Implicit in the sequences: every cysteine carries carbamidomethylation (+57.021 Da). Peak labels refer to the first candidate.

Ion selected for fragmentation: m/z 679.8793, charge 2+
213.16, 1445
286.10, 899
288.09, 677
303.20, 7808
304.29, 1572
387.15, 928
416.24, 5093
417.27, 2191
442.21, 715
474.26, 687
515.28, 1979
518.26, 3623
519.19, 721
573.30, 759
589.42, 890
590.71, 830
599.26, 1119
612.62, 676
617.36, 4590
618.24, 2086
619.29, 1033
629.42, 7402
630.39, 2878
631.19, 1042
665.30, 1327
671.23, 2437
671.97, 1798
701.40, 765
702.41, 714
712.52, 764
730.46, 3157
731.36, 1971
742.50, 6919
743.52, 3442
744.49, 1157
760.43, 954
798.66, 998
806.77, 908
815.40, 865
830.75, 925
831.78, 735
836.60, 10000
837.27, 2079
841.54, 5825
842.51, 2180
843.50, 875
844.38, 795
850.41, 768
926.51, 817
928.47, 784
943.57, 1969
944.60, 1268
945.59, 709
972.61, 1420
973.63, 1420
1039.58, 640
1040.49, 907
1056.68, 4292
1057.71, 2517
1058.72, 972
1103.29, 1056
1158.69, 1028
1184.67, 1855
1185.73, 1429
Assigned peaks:
303.20	y2
416.24	y3
515.28	y4
629.42	y5
742.50	y6
841.54	y7
972.61	y8
1158.69	y10
387.15	b4
518.26	b5
617.36	b6
730.46	b7
943.57	b9
1056.68	b10
1184.67	b11
286.10	y2-NH3
599.26	b6-H2O
712.52	b7-H2O
926.51	b9-NH3
1039.58	b10-NH3
288.09	a3
519.19	b5 M+1
618.24	b6 M+1
743.52	y6 M+1
842.51	y7 M+1
944.60	b9 M+1
1057.71	b10 M+1
1185.73	b11 M+1
Potential peptides:
* VTDAMVLNVLQR: 0.99
Modifications: none
Elemental formula: C58H103N17O18S
Precursor error: +3.9 ppm
Matched intensity: 60%
Cleavages seen: 9 of 11
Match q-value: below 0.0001
Neutral mass: 1357.744 Da
Order taken from the database: V1-T2, D3-A4

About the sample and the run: The sample derives from Cutibacterium granulosum DSM 20700. Digestion enzyme: trypsin. MS2 spectra: CID, acquired on Orbitrap Fusion Lumos. Low-resolution MS/MS; allow 0.5 m/z on fragment masses.